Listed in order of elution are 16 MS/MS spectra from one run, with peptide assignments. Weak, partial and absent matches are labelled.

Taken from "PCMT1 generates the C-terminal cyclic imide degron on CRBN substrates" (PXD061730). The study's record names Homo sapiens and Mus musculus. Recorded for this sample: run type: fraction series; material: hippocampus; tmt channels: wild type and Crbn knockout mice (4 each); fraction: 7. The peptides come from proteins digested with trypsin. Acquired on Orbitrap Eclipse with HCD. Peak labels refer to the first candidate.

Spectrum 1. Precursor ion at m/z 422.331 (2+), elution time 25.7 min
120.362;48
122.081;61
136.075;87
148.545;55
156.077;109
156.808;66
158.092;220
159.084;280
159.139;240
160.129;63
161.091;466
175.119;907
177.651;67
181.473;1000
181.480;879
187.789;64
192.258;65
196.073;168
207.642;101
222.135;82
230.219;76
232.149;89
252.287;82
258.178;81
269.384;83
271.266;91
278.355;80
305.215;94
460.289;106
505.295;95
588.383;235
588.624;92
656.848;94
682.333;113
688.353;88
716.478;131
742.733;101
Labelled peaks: no ion series assigned
Interpretation: unidentified

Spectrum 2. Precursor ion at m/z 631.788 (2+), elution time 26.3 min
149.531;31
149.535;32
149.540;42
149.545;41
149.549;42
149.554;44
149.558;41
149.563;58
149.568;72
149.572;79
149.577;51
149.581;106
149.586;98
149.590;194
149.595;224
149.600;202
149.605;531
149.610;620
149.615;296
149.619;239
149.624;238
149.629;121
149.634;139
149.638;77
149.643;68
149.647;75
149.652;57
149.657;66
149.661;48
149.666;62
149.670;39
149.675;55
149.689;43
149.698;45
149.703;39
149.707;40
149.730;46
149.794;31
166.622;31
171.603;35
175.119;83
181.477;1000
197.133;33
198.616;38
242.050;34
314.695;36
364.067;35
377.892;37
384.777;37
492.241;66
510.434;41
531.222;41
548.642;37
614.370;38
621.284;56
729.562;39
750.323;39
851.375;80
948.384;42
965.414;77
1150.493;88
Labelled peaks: no ion series assigned
Interpretation: none found

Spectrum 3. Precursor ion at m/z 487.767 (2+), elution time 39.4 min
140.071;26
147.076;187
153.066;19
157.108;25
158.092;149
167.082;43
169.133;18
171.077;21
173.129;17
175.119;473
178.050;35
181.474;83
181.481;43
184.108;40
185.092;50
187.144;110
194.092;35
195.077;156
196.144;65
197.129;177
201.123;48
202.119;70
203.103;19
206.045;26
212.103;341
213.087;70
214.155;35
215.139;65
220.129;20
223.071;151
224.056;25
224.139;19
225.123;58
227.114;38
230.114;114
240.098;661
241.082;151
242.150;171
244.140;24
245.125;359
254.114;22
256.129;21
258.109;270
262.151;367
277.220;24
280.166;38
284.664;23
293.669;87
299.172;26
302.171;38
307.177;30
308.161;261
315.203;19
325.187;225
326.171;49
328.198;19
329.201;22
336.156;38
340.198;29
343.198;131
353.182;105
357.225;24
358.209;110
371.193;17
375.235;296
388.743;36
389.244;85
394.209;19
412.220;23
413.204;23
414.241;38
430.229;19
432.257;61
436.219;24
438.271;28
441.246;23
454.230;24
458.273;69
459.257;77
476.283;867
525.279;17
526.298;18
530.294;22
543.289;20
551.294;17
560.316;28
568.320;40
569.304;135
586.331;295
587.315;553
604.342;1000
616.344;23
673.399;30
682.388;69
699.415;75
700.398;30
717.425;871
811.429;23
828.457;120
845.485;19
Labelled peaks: no ion series assigned
Interpretation: no confident match

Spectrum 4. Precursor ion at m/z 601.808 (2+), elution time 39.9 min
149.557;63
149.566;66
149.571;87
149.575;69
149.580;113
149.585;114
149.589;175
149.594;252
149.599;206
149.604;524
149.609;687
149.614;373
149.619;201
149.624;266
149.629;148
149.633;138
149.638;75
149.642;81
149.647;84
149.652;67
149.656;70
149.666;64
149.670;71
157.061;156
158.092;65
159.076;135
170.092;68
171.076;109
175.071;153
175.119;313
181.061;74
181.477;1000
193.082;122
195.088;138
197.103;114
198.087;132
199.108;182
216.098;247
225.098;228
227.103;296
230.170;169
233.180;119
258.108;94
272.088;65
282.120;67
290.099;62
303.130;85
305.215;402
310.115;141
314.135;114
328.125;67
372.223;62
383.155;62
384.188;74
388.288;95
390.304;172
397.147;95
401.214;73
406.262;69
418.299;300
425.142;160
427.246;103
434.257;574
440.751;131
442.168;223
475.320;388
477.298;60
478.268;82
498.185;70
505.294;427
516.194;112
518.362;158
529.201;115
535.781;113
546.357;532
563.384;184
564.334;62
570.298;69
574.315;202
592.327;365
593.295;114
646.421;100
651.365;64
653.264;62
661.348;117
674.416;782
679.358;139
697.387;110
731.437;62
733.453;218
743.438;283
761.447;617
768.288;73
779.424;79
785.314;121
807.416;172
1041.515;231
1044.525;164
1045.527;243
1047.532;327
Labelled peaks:
442.168  y_4
529.201  y_5
785.314  y_8
418.299  b_1
475.320  b_2
546.357  b_3
674.416  b_4
761.447  b_5
478.268  b_7(2+)
535.781  b_8(2+)
425.142  y_4-NH3
768.288  y_8-NH3
743.438  b_5-H2O
440.751  b_6-H2O(2+)
390.304  a_1
518.362  a_3
646.421  a_4
733.453  a_5
593.295  precursor-NH3(2+)
282.120  internal SHG
310.115  internal HGD
397.147  internal SHGD
305.215  tag ion
Interpretation: (tmtpro)-IGAQSHGDN
Confidence: good
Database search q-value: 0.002

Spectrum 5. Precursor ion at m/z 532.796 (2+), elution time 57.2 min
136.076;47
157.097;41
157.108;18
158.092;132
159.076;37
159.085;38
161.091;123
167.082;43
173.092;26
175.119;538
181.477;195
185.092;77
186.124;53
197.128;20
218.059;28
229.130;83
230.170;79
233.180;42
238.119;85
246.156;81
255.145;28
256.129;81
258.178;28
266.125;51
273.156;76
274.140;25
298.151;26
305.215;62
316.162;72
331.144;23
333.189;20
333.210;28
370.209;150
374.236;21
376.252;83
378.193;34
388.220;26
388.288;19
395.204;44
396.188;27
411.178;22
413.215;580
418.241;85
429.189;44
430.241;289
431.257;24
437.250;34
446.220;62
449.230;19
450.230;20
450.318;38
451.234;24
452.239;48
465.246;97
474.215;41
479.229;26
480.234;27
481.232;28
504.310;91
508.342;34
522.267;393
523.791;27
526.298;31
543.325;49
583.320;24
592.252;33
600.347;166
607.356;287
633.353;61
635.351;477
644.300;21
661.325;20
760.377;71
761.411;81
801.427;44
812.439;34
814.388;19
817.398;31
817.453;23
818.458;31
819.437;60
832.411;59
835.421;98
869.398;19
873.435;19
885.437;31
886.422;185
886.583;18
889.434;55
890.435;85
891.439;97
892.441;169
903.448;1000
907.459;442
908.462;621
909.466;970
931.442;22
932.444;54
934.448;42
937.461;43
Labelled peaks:
175.119  y_1
246.156  y_2
333.189  y_3
430.241  y_4
543.325  y_5
600.347  y_6
465.246  b_1
522.267  b_2
635.351  b_3
819.437  b_5
157.108  y_1-H2O
158.092  y_1-NH3
229.130  y_2-NH3
316.162  y_3-NH3
413.215  y_4-NH3
526.298  y_5-NH3
583.320  y_6-NH3
801.427  b_5-H2O
437.250  a_1
607.356  a_3
523.791  precursor-H2O(2+)
238.119  internal PSA-H2O
256.129  internal PSA
305.215  tag ion
Interpretation: (tmtpro)-C(cam)GLPSAR
Confidence: tentative
Could also be: (tmtpro)-C(cam)LGPSAR (speculative)

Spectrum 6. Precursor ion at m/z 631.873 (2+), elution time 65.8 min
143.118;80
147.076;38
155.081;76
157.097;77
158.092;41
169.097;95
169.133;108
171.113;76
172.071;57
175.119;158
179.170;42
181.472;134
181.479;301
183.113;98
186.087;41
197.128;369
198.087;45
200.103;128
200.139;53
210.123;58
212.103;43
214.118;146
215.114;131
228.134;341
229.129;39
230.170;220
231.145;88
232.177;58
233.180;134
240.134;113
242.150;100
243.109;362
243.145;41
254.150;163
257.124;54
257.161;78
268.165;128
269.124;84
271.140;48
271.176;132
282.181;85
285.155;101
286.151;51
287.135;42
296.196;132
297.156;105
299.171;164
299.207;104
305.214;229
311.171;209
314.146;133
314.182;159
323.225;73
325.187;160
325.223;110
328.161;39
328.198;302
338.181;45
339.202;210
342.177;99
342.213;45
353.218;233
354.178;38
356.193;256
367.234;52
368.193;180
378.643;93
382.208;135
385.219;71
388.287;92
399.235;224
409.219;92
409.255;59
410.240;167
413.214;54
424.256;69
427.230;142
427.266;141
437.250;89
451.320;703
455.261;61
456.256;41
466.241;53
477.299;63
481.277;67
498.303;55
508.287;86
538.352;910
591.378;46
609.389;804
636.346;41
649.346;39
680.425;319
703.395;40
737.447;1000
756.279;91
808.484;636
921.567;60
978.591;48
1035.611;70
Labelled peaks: no ion series assigned
Interpretation: none found

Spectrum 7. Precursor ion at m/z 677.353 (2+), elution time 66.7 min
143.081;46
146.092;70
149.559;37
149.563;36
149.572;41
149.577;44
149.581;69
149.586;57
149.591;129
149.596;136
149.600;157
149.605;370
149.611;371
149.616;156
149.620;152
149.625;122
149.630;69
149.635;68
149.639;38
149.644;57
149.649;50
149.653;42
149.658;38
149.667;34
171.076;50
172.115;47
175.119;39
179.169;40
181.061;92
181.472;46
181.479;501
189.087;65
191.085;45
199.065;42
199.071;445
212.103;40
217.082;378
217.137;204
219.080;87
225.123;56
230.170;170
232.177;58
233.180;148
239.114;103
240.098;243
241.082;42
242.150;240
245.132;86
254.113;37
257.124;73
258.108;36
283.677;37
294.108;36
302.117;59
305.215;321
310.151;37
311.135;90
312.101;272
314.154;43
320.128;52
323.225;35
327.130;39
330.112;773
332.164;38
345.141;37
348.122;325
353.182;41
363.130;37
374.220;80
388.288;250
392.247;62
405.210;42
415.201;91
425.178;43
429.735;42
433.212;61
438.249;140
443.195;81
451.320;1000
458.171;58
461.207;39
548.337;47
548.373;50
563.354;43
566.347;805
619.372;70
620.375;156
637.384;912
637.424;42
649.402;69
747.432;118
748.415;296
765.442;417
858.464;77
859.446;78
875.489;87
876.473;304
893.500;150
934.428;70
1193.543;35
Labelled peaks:
451.320  y_1
637.384  y_3
765.442  y_4
893.500  y_5
348.122  b_3
461.207  b_4
619.372  y_3-H2O
747.432  y_4-H2O
748.415  y_4-NH3
374.220  y_4-H2O(2+)
875.489  y_5-H2O
876.473  y_5-NH3
438.249  y_5-H2O(2+)
330.112  b_3-H2O
443.195  b_4-H2O
320.128  a_3
433.212  a_4
305.215  tag ion
Interpretation: (ac)-M(ox)ASLQQGEK(tmtpro)
Confidence: fair

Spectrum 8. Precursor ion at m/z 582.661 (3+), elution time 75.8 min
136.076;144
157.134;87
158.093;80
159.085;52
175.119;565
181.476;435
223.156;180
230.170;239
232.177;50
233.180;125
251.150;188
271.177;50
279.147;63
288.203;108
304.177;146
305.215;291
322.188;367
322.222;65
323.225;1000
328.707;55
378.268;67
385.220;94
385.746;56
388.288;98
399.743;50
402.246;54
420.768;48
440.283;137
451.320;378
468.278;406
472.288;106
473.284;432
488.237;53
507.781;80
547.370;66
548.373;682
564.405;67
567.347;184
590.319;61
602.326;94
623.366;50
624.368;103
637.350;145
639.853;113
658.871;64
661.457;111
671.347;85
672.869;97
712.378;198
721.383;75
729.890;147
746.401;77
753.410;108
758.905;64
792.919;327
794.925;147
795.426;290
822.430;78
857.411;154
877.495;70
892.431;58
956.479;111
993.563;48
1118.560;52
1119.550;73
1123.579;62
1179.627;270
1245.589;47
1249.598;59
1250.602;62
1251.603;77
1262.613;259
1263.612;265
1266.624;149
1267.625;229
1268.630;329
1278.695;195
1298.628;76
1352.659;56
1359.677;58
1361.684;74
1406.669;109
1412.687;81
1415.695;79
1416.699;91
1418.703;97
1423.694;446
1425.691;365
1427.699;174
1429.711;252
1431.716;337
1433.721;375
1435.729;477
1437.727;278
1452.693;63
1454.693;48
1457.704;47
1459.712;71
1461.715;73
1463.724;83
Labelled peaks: no ion series assigned
Interpretation: no reliable match

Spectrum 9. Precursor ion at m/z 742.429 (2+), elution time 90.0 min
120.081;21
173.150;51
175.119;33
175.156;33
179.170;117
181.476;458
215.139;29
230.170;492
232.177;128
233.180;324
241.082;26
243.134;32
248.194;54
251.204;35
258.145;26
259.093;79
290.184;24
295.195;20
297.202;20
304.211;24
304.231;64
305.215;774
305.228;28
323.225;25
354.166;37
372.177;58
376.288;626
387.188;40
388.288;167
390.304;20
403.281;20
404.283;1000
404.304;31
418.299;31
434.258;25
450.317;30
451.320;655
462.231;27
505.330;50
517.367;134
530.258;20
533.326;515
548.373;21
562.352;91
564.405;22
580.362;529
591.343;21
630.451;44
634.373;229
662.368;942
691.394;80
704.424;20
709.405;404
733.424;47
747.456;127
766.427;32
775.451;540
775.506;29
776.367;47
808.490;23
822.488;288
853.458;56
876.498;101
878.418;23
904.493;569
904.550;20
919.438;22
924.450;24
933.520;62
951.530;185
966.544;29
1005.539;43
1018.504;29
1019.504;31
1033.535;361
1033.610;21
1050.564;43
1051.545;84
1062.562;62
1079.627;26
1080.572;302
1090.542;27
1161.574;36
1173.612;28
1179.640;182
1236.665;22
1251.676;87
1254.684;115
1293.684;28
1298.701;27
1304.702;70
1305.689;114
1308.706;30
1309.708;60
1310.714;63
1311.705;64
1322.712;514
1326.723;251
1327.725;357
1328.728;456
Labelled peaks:
451.320  y_1
580.362  y_2
709.405  y_3
822.488  y_4
951.530  y_5
1080.572  y_6
404.283  b_1
533.326  b_2
662.368  b_3
775.451  b_4
904.493  b_5
1033.535  b_6
562.352  y_2-H2O
691.394  y_3-H2O
933.520  y_5-H2O
1062.562  y_6-H2O
376.288  a_1
505.330  a_2
634.373  a_3
747.456  a_4
876.498  a_5
1005.539  a_6
733.424  precursor-H2O(2+)
215.139  internal EL-CO
241.082  internal EE-H2O
243.134  internal EL
259.093  internal EE
354.166  internal EEL-H2O
372.177  internal EEL
305.215  tag ion
Interpretation: (tmtpro)-VEELEEK(tmtpro)
Confidence: good
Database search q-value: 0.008

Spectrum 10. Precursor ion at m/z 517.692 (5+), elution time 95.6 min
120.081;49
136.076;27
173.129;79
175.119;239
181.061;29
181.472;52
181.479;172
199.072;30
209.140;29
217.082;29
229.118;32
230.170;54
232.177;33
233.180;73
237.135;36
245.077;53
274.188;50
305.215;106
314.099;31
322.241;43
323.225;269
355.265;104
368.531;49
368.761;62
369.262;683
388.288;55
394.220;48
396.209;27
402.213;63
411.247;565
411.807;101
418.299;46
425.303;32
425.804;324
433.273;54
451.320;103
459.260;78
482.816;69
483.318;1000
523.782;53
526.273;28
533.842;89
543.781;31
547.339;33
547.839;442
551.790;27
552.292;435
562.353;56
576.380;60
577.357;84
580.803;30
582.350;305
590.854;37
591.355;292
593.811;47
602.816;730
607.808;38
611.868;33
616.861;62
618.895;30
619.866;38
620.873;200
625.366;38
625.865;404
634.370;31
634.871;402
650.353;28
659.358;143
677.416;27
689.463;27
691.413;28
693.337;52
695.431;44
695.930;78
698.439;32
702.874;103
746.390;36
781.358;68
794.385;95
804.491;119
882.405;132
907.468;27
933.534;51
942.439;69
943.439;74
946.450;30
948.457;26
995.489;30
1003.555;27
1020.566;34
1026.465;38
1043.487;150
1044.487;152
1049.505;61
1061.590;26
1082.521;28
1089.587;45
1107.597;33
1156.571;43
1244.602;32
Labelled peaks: no ion series assigned
Interpretation: unassigned

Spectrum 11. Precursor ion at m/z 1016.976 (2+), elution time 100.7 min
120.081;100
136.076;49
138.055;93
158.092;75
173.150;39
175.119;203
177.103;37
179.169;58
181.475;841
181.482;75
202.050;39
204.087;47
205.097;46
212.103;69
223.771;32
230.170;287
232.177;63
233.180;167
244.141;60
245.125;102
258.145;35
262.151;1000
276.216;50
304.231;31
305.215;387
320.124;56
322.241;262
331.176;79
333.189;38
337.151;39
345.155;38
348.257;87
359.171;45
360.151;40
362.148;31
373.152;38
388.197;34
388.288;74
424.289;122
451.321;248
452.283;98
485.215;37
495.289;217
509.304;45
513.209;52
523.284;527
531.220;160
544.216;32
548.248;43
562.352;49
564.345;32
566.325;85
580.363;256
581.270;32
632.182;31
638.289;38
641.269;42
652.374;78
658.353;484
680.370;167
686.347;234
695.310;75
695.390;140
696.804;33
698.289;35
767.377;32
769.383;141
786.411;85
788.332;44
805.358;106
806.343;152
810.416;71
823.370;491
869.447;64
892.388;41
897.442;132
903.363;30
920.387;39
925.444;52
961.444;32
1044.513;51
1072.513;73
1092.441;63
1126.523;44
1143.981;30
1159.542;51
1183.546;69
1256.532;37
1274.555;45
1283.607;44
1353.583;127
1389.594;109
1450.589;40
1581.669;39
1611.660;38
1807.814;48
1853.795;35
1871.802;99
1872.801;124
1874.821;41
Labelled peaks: no ion series assigned
Interpretation: unassigned

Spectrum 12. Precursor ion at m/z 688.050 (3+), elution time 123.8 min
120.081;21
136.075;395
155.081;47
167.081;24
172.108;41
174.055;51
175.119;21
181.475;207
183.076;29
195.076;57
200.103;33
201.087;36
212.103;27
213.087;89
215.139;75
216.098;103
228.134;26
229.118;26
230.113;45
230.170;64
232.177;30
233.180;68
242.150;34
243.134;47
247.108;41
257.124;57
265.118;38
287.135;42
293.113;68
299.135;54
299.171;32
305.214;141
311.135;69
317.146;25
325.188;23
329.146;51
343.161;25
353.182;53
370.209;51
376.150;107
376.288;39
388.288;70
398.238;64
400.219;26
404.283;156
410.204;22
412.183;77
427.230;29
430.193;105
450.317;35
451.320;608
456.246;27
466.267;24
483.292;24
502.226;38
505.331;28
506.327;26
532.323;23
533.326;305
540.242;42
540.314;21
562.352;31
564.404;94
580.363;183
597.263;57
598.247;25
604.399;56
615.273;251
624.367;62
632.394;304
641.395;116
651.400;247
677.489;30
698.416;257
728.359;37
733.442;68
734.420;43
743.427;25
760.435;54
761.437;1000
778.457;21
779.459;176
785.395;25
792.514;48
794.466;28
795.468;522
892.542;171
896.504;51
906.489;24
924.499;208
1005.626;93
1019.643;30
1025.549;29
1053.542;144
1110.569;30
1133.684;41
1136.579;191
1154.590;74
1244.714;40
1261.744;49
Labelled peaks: no ion series assigned
Interpretation: unidentified

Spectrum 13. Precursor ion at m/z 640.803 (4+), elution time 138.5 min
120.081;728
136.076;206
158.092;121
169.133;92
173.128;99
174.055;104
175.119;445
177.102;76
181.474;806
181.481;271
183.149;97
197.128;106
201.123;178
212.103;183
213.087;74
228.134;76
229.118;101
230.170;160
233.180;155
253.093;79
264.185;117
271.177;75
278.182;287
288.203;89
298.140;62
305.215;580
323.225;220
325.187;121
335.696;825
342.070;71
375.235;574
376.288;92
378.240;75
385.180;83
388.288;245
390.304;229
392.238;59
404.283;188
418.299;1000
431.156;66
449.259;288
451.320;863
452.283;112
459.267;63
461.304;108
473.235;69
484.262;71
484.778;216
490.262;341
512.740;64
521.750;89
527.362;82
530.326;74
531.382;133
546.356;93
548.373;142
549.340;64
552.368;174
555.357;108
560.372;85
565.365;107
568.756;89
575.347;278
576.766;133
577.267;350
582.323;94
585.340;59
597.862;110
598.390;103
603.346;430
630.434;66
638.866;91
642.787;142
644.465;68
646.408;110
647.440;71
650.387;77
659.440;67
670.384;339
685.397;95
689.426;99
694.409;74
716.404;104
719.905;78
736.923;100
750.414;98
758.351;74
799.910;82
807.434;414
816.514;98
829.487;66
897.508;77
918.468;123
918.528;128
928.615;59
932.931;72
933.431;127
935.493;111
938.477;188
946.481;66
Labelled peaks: no ion series assigned
Interpretation: unknown

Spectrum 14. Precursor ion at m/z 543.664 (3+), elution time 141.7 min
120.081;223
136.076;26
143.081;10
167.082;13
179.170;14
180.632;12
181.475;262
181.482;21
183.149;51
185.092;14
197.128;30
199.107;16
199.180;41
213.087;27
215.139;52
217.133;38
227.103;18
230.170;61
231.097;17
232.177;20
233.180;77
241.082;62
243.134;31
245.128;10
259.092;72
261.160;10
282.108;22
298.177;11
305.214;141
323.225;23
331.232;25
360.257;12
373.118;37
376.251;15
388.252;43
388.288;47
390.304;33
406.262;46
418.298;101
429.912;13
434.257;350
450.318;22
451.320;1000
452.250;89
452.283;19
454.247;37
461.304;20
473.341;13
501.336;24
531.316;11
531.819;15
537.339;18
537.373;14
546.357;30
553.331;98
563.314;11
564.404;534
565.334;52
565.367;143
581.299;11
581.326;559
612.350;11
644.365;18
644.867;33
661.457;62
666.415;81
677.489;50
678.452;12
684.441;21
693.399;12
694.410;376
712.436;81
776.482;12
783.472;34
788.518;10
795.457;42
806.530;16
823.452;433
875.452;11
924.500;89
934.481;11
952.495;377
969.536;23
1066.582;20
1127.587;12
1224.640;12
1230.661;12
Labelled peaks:
451.320  y_1
564.404  y_2
677.489  y_3
806.530  y_4
434.257  b_1
581.326  b_2
694.410  b_3
823.452  b_4
952.495  b_5
788.518  y_4-H2O
563.314  b_2-H2O
934.481  b_5-H2O
406.262  a_1
553.331  a_2
666.415  a_3
795.457  a_4
924.500  a_5
215.139  internal LE-CO
231.097  internal EE-CO
241.082  internal EE-H2O
243.134  internal LE
259.092  internal EE
261.160  internal FL
120.081  immonium F
305.214  tag ion
Interpretation: (tmtpro)-EFLEEIIK(tmtpro)
Confidence: tentative
Could also be: (tmtpro)-EFLEELLK(tmtpro) (tentative)

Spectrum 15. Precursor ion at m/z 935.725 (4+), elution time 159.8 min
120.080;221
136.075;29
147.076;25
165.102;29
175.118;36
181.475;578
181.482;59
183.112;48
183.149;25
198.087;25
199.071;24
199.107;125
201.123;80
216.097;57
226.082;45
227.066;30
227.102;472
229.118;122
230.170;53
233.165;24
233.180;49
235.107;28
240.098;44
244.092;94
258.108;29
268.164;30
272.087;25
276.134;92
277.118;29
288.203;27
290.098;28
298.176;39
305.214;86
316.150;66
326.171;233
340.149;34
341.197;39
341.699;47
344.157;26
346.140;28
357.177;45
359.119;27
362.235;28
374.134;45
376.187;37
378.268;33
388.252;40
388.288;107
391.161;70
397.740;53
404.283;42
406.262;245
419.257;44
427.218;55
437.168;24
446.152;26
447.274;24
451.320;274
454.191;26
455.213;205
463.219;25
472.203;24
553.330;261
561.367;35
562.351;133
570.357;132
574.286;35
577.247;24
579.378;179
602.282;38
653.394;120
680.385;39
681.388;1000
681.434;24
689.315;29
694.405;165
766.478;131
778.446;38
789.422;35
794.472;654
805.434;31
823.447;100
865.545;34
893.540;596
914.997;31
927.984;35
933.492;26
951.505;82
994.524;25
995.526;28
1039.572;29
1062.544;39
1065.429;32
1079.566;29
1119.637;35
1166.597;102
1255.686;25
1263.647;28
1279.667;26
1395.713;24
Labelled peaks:
451.320  y_1
579.378  y_2
694.405  y_3
823.447  y_4
951.505  y_5
1079.566  y_6
1166.597  y_7
406.262  b_1
553.330  b_2
681.388  b_3
794.472  b_4
893.540  b_5
1119.637  b_7
561.367  y_2-H2O
562.351  y_2-NH3
805.434  y_4-H2O
933.492  y_5-H2O
1062.544  y_6-NH3
378.268  a_1
653.394  a_3
766.478  a_4
865.545  a_5
183.112  internal IS-H2O
198.087  internal SQ-H2O
199.107  internal PE-CO
201.123  internal IS
216.097  internal SQ
227.102  internal PE
229.118  internal EV
235.107  internal FS
240.098  internal QE-H2O
244.092  internal QD
258.108  internal QE
272.087  internal SSD-H2O
276.134  internal FQ
277.118  internal EF
290.098  internal SSD
316.150  internal SDL
326.171  internal VPE
344.157  internal SQQ
357.177  internal QDI
376.187  internal VEF
391.161  internal FQD
455.213  internal PEVE
463.219  internal VEFS
602.282  internal PEVEF
689.315  internal PEVEFS
120.080  immonium F
305.214  tag ion
Interpretation: (tmtpro)-TFQIVPEVEFSSSSDLFQDISQQEDQK(tmtpro)
Confidence: firm
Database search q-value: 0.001 | Source protein: Phosphatase and actin regulator 4 (Phactr4, Q501J7)

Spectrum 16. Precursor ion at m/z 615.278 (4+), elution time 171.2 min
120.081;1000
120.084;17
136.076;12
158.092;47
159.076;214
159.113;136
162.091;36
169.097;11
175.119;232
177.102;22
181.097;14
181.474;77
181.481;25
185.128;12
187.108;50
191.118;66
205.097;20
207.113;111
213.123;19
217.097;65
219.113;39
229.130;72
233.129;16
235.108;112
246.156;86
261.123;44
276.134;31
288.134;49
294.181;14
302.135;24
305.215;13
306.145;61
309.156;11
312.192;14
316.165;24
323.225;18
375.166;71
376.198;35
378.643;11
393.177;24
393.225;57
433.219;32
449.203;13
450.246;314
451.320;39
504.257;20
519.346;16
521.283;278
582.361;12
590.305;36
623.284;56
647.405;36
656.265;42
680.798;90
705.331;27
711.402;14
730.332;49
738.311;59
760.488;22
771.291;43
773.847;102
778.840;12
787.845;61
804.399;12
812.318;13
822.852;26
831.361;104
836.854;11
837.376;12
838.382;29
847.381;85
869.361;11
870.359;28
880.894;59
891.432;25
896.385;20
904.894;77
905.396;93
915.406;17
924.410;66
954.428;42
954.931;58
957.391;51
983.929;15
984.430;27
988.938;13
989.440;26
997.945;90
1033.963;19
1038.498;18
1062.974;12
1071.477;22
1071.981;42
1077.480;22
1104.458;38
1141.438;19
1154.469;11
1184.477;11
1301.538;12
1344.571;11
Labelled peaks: no ion series assigned
Interpretation: unidentified